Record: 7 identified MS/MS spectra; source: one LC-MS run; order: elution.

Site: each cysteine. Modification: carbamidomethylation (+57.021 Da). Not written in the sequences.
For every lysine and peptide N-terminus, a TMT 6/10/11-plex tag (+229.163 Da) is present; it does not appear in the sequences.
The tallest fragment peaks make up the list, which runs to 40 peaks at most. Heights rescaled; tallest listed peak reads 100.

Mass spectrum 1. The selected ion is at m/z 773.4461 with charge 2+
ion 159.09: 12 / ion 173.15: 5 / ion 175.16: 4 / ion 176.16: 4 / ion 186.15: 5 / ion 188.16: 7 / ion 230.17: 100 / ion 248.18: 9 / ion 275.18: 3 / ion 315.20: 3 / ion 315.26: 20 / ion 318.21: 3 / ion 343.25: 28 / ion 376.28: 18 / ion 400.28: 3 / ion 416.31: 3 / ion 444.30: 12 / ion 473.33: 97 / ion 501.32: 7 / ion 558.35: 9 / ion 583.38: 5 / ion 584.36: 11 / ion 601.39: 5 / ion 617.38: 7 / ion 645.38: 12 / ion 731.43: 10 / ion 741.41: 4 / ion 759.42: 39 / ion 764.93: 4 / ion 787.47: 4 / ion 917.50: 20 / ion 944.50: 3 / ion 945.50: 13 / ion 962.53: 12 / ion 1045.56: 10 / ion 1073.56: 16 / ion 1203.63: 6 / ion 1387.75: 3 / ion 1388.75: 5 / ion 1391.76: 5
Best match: LTGGSNWQPK
Estimated probability: 0.99
Error: +3.9 ppm
Cleavages seen: 9 of 9
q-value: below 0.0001
Observed mass: 1544.878 Da
Peak labels: y1 = 376.28 | y2 = 473.33 | y3 = 601.39 | y4 = 787.47 | y7 = 1045.56 | y9 = 1203.63 | b1 = 343.25 | b2 = 444.30 | b3 = 501.32 | b4 = 558.35 | b5 = 645.38 | b6 = 759.42 | b7 = 945.50 | b8 = 1073.56 | y3-H2O = 583.38 | y3-NH3 = 584.36 | b6-H2O = 741.41 | a1 = 315.26 | a2 = 416.31 | a5 = 617.38 | a6 = 731.43 | a7 = 917.50 | prec-NH3++ = 764.93 | immonium W = 159.09 | whole tag = 230.17

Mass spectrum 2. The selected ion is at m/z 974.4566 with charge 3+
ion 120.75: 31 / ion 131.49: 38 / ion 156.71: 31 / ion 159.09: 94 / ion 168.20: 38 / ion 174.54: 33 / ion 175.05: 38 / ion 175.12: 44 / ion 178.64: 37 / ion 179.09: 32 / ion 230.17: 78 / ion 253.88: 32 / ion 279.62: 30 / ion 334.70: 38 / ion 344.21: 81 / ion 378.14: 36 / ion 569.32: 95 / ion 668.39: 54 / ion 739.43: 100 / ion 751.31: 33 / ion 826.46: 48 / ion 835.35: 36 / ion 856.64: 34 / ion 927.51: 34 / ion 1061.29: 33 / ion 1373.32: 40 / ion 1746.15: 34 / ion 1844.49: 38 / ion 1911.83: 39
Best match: NPQVASTWNEVNTNSNTQCGSNNR
Estimated probability: 0.90
Error: +5.4 ppm
Cleavages seen: 8 of 23
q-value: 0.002
Observed mass: 2920.348 Da
Peak labels: y1 = 175.12 | y7 = 835.35 | b1 = 344.21 | b3 = 569.32 | b4 = 668.39 | b5 = 739.43 | b6 = 826.46 | b7 = 927.51 | immonium W = 159.09 | whole tag = 230.17

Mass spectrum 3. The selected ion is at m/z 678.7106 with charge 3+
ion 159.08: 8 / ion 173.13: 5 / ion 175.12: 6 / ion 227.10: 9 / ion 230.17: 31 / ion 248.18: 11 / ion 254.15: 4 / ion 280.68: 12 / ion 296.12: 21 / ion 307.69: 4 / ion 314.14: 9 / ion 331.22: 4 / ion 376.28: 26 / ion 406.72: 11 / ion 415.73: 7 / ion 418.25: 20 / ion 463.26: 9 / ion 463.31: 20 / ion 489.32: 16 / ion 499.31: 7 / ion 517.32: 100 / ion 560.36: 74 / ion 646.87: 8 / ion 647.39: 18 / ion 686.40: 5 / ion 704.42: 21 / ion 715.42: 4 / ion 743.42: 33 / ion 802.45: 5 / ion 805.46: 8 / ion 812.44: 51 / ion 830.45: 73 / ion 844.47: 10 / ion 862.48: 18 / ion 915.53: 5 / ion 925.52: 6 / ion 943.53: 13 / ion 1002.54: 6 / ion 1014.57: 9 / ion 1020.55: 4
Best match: TSVPESIASAGTGSPSK
Estimated probability: 0.99
Error: +2.6 ppm
Cleavages seen: 14 of 16
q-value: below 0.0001
Observed mass: 2033.110 Da
Peak labels: y1 = 376.28 | y2 = 463.31 | y3 = 560.36 | y3++ = 280.68 | y4 = 647.39 | y5 = 704.42 | y6 = 805.46 | y7 = 862.48 | y9 = 1020.55 | b1 = 331.22 | b2 = 418.25 | b3 = 517.32 | b5 = 743.42 | b6 = 830.45 | b7 = 943.53 | b8 = 1014.57 | y5-H2O = 686.40 | y7-H2O = 844.47 | y9-H2O = 1002.54 | b3-H2O = 499.31 | b6-H2O = 812.44 | b7-H2O = 925.52 | a3 = 489.32 | a5 = 715.42 | a6 = 802.45 | int. AS = 159.08 | int. PE = 227.10 | int. PES-H2O = 296.12 | int. PES = 314.14 | whole tag = 230.17

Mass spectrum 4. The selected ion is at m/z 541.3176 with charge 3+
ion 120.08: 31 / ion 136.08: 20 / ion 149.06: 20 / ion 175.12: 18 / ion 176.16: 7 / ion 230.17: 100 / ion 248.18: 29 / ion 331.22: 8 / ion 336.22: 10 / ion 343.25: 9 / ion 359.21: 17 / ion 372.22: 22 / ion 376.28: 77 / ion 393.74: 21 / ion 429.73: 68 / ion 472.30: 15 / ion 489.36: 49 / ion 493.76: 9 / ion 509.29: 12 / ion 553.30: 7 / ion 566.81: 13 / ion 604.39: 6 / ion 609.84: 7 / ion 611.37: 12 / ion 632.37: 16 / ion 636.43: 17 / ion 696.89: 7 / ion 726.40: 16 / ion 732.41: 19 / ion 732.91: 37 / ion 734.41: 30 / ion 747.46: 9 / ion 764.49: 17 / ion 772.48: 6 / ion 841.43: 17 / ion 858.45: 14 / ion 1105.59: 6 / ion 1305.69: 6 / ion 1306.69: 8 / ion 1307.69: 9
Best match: ELRDDQFLK
Estimated probability: 0.99
Error: +4.2 ppm
Cleavages seen: 7 of 8
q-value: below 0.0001
Observed mass: 1620.931 Da
Peak labels: y1 = 376.28 | y2 = 489.36 | y3 = 636.43 | y4 = 764.49 | y8++ = 632.37 | b1 = 359.21 | b2 = 472.30 | b4++ = 372.22 | b5 = 858.45 | b5++ = 429.73 | b6++ = 493.76 | y4-NH3 = 747.46 | b3-NH3 = 611.37 | b4-NH3 = 726.40 | b5-NH3 = 841.43 | a1 = 331.22 | immonium F = 120.08 | whole tag = 230.17

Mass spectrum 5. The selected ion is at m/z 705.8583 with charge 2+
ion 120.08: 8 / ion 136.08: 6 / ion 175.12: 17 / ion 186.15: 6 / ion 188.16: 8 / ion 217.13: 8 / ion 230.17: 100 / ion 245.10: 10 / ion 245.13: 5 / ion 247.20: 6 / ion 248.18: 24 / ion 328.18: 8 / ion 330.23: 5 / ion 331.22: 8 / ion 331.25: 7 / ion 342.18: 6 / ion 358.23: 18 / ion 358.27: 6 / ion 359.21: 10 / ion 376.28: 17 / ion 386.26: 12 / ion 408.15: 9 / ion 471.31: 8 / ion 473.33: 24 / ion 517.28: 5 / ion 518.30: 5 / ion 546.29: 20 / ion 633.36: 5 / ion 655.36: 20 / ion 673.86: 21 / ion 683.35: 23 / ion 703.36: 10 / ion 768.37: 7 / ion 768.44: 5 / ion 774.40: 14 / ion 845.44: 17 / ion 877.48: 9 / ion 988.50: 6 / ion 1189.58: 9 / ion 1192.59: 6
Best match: ETGWAAPFM(+15.99)R
Estimated probability: 0.99
Error: +4.0 ppm
Cleavages seen: 6 of 9
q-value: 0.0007
Observed mass: 1409.702 Da
Peak labels: y1 = 175.12 | b1 = 359.21 | b3 = 517.28 | b4 = 703.36 | b5 = 774.40 | b6 = 845.44 | y9-CH4SO = 988.50 | a1 = 331.22 | prec-CH4SO++ = 673.86 | immonium F = 120.08 | whole tag = 230.17
Another precursor seems to contribute: GVCHIPM(+15.99)AEPFCPK [z=3] - y1 = 376.28 | b2 = 386.26 | y2 = 473.33 | b3 = 546.29 | y3 = 633.36 | b4 = 683.35 | y5 = 877.48

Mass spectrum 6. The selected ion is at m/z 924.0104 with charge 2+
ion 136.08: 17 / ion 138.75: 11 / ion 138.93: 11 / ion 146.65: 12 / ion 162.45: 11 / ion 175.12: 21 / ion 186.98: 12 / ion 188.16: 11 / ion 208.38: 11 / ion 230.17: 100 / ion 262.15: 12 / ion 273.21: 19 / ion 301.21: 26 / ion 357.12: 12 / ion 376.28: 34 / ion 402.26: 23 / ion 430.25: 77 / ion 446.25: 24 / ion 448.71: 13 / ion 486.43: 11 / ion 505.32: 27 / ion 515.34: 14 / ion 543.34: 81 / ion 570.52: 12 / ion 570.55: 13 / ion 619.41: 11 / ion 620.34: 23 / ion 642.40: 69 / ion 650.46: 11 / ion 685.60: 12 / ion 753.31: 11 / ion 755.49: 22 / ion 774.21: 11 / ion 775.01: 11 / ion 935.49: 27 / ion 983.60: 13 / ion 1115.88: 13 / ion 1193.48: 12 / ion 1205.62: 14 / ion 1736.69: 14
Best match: AELVLIDEDDEK
Estimated probability: 0.99
Error: +4.6 ppm
Cleavages seen: 9 of 11
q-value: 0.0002
Observed mass: 1846.006 Da
Peak labels: y1 = 376.28 | y2 = 505.32 | y3 = 620.34 | y8 = 1205.62 | b1 = 301.21 | b2 = 430.25 | b3 = 543.34 | b4 = 642.40 | b5 = 755.49 | b7 = 983.60 | a1 = 273.21 | a2 = 402.26 | a3 = 515.34 | whole tag = 230.17

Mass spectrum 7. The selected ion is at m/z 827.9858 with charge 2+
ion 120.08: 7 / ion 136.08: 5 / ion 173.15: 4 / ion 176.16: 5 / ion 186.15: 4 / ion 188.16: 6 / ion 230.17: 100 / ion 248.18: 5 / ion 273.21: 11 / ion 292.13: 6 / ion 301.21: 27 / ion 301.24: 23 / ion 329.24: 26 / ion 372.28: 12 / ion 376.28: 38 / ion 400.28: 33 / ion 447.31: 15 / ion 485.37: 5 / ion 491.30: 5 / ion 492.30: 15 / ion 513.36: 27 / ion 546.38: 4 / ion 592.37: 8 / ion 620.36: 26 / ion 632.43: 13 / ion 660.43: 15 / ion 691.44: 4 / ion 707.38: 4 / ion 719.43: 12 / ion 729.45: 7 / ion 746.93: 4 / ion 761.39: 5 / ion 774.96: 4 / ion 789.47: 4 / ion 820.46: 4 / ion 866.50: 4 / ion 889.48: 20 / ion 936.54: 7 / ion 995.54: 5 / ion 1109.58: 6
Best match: VYQVFENVAK
Estimated probability: 0.99
Error: +4.5 ppm
Cleavages seen: 9 of 9
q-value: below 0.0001
Observed mass: 1653.957 Da
Peak labels: y1 = 376.28 | y2 = 447.31 | y3 = 546.38 | y4 = 660.43 | y5 = 789.47 | y6 = 936.54 | b1 = 329.24 | b2 = 492.30 | b3 = 620.36 | b4 = 719.43 | b5 = 866.50 | b6 = 995.54 | b7 = 1109.58 | a1 = 301.24 | a3 = 592.37 | a4 = 691.44 | int. YQ = 292.13 | immonium F = 120.08 | immonium Y = 136.08 | whole tag = 230.17

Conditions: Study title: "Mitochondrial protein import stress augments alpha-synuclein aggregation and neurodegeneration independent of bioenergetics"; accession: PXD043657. Organism: Mus musculus. Sample details: material: spinal cord, Triton X-100 insoluble fraction; extract: 0.5% Triton X-100 insoluble fraction. The digesting enzyme was trypsin. Instrument for these spectra: Orbitrap Fusion Lumos.